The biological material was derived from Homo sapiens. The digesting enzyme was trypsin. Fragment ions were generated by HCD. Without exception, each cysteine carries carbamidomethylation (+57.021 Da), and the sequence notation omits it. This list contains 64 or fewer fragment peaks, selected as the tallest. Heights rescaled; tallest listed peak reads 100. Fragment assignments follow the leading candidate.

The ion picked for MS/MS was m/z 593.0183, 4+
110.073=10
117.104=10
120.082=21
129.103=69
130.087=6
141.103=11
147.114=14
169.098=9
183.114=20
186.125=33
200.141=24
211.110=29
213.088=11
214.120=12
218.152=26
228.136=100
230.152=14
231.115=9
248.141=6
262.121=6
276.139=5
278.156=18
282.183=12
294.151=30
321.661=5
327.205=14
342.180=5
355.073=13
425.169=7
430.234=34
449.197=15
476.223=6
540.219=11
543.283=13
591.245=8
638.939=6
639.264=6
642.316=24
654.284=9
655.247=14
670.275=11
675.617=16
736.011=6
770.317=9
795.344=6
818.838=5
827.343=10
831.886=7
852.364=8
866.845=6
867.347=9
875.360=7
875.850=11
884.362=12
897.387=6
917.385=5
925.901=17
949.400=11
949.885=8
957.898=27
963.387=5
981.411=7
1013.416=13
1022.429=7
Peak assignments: b2 = 228.14; y1-H2O = 129.10; internal NV-CO = 186.13; y2 = 294.15; b2-NH3 = 211.11; y16(2+) = 957.90; a2 = 200.14; F immonium = 120.08; y16-CH4SO(2+) = 925.90; y7(2+) = 449.20; y5 = 655.25; y1 = 147.11; b3 = 327.21; y2-CH4SO = 230.15; y17-NH3(2+) = 1013.42; y15(2+) = 884.36; internal NV = 214.12; y4 = 540.22; y15-NH3(2+) = 875.85; y14(2+) = 827.34; H immonium = 110.07; y13(2+) = 770.32; y15-CH4SO(2+) = 852.36; y5-CH4SO = 591.25; y15-H2O(2+) = 875.36; y16(3+) = 638.94; y14-CH4SO(2+) = 795.34; y7 = 897.39; y4-CH4SO = 476.22; y1-NH3 = 130.09; internal FN = 262.12; y2-H2O = 276.14; internal NVQ = 342.18
Sequence: INVQFNNGEHGFDNKDMDM(ox)K, favoured / INVQFNNGEHGFDNKDM(ox)DMK, outside chance
The doubt is over which residue is modified.
Source protein: Ectonucleotide pyrophosphatase/phosphodiesterase family member 7 (ENPP7, Q6UWV6); Protein positions: 344-363